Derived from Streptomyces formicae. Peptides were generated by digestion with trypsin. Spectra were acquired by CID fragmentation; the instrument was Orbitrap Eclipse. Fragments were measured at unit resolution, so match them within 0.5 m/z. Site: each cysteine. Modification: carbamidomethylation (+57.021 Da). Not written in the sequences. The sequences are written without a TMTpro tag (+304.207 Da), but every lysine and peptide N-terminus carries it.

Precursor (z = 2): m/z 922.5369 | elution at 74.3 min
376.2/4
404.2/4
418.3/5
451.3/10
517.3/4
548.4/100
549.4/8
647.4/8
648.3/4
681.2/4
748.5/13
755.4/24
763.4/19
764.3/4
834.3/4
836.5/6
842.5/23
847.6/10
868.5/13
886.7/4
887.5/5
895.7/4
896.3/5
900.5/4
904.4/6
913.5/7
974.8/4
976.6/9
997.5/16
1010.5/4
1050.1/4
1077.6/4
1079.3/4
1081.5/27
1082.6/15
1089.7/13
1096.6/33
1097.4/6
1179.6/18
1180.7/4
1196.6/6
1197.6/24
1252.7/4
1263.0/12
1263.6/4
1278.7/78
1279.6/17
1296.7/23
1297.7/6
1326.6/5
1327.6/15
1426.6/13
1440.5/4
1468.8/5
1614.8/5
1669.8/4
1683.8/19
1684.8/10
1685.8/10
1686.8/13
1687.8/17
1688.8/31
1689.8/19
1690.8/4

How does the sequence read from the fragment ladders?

The precursor is at m/z 922.5369, its charge is 2+, and its neutral mass is 1843.059 Da.

y series, C-terminal residue first, counted from water plus a proton (19.018):
y1 451.3: +432.3 = K(+304.21)
y2 548.4: +97.1 = P
y3 647.4: +99.0 = V
y4 748.5: +101.1 = T
y5 847.6: +99.1 = V
y6 976.6: +129.0 = E
y7 1089.7: +113.1 = L/I
y? 1468.8: +379.1 = a gap, left open
End of the y ladder to MH+: 375.3 = A with the terminal +304.21

Start at 1.007 (a proton) and follow the b series from the N-terminus:
b1 376.2: +375.2 = A with the terminal +304.21
b? 755.4: +379.2 = a gap, left open
b? 868.5: +113.1 = L/I
b? 997.5: +129.0 = E
b? 1096.6: +99.1 = V
b? 1197.6: +101.0 = T
b? 1296.7: +99.1 = V
Final b -> MH+ less water: 529.4 = a mass that would fit K(+304.21) + P

Reading, N- to C-terminus: A[379.2 Da]LEVTVPK (unresolved stretches are given as masses). Any L could be I.

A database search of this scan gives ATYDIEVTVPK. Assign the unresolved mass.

- TYD: calculated 379.138, observed 379.2
The peptide's calculated mass is 1843.059 Da.

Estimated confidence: 99%
Assigned peaks: y2 at 548.4 | b9-H2O at 1278.7 | b7 at 1096.6 | b8 at 1197.6 | b4 at 755.4 | b9 at 1296.7 | b8-H2O at 1179.6 | b9-H2O isotope at 1279.6 | b6 at 997.5 | y4 at 748.5 | y7 at 1089.7 | b5 at 868.5 | y1 at 451.3 | y5 at 847.6 | y6 at 976.6 | y2 isotope at 549.4 | y3 at 647.4 | p-H2O^2 at 913.5 | b9 isotope at 1297.7 | b7 isotope at 1097.4 | y10 at 1468.8 | b8-H2O isotope at 1180.7 | y3 isotope at 648.3 | b1 at 376.2